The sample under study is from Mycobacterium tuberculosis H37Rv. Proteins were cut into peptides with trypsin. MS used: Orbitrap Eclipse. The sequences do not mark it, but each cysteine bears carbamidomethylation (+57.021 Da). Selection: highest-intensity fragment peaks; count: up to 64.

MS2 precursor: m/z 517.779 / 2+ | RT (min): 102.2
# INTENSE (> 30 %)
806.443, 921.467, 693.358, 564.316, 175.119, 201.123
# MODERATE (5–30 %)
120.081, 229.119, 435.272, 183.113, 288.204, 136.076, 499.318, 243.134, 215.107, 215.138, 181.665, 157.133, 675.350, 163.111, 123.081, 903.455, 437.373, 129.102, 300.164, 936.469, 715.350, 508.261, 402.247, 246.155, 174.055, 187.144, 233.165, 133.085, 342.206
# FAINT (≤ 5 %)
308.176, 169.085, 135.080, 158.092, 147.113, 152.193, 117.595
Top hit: LDLEEFLR (prob. 99%)
Modified residues: none
Calculated monoisotopic mass: 1033.5444 Da
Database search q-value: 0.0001
From protein: 3'-5' exoribonuclease Rv2179c (Rv2179c, P9WJ73)
Order taken from the database: none
Peak assignments: 175.12: y1, 288.20: y2, 435.27: y3, 564.32: y4, 693.36: y5, 806.44: y6, 921.47: y7, 229.12: b2, 342.21: b3, 158.09: y1-NH3, 675.35: y5-H2O, 903.46: y7-H2O, 201.12: a2, 215.14: int LE-CO, 243.13: int LE, 120.08: immonium F